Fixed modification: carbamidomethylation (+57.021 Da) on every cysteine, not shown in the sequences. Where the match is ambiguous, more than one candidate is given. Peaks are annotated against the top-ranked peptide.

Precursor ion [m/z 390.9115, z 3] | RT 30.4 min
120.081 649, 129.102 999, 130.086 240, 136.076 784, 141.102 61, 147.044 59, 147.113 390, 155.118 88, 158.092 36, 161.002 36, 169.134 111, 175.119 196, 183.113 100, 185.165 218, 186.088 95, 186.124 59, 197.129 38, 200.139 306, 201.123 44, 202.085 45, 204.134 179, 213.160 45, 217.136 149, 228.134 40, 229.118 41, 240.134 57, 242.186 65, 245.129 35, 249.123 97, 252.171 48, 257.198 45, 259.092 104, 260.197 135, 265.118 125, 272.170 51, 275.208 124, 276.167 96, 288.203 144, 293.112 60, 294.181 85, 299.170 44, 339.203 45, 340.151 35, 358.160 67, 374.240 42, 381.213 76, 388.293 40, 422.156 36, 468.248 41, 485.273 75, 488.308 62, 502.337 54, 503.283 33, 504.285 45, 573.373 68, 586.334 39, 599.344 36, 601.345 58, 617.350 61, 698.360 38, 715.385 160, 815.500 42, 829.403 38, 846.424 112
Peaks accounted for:
m/z 129.102: y1-H2O
m/z 130.086: y1-NH3
m/z 147.113: y1
m/z 200.139: a2
m/z 228.134: b2
m/z 257.198: y2-H2O
m/z 275.208: y2
m/z 339.203: b3-NH3
m/z 388.293: y3
m/z 468.248: b4-NH3
m/z 485.273: b4
m/z 502.337: y4
m/z 573.373: y5
m/z 815.500: y7
Best candidate: NIKEIANIKK (prob. 99%)
Modified residues: none
Formula: C52H95N15O15
Monoisotopic mass: 1169.7132 Da
Matched intensity: 33%
Backbone bonds with an ion: 8 of 9
From protein: peptidylprolyl isomerase (TDE_1658, Q73M52)
Measured neutral mass: 1169.713 Da

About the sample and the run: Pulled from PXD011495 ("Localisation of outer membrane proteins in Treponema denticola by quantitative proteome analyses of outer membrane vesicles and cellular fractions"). The sample comes from Treponema denticola ATCC 35405. Experimental condition: strain: ATCC 35405. Digestion enzyme: trypsin. Which instrument? Q Exactive.